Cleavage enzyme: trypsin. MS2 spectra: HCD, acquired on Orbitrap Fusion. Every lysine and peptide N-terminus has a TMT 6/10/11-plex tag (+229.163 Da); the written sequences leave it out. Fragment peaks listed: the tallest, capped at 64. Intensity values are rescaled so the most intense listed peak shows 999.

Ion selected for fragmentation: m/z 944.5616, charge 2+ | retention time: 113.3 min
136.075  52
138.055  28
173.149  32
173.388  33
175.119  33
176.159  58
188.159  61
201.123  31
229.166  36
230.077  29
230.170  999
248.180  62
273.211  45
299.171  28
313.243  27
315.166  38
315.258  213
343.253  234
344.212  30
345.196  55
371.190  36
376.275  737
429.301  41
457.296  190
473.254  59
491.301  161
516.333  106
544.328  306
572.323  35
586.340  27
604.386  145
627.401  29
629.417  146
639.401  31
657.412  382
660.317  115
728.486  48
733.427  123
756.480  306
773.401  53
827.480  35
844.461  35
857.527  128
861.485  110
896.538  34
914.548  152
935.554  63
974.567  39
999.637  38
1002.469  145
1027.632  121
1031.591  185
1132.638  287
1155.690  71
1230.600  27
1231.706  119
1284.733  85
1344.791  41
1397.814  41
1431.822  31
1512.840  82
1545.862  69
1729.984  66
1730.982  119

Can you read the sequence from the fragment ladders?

The precursor sits at m/z 944.5616 with charge 2+, so the neutral mass is 1887.109 Da.

With water plus a proton (19.018) as the starting point, the y ladder from the C-terminus reads:
y1 376.275: +357.257 = K(+229.16)
y2 491.301: +115.026 = D
y3 604.386: +113.085 = L/I
y4 733.427: +129.041 = E
y5 861.485: +128.058 = Q
y6 974.567: +113.082 = L/I
y7 1031.591: +57.024 = G
y8 1132.638: +101.047 = T
y9 1231.706: +99.068 = V
y10 1344.791: +113.085 = L/I
y11 1431.822: +87.031 = S
y12 1545.862: +114.040 = N
From the last y ion up to MH+: 342.25 = L/I with the terminal +229.16

Reading from the N-terminal end, the b series starts at a proton (1.007):
b1 343.253: +342.246 = L/I with the terminal +229.16
b2 457.296: +114.043 = N
b3 544.328: +87.032 = S
b4 657.412: +113.084 = L/I
b5 756.480: +99.068 = V
b6 857.527: +101.047 = T
b7 914.548: +57.021 = G
b8 1027.632: +113.084 = L/I
b9 1155.690: +128.058 = Q
b10 1284.733: +129.043 = E
b11 1397.814: +113.081 = L/I
b12 1512.840: +115.026 = D
Spacing between the final b ion and MH+ minus water: 357.27 = K(+229.16)

The match is INSLVTGLQEIDK (calculated mass 1887.108 Da). These steps cannot tell L from I.

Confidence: very strong, 99%
Fragment annotation: internal-SL 201.12; intact tag 230.17; internal-GLQ 299.17; internal-NSL 315.17; a1+ 315.26; b1+ 343.25; internal-LQE 371.19; y1+ 376.28; a2+ 429.30; b2+ 457.30; y2+ 491.30; a3+ 516.33; b3+ 544.33; y3+ 604.39; a4+ 629.42; b4-H2O+ 639.40; b4+ 657.41; a5+ 728.49; y4+ 733.43; b5+ 756.48; y5-NH3+ 844.46; b6+ 857.53; y5+ 861.49; b7-H2O+ 896.54; b7+ 914.55; p-H2O++ 935.55; y6+ 974.57; a8+ 999.64; b8+ 1027.63; y7+ 1031.59; y8+ 1132.64; b9+ 1155.69; y9+ 1231.71; b10+ 1284.73; y10+ 1344.79; b11+ 1397.81; y11+ 1431.82; b12+ 1512.84; y12+ 1545.86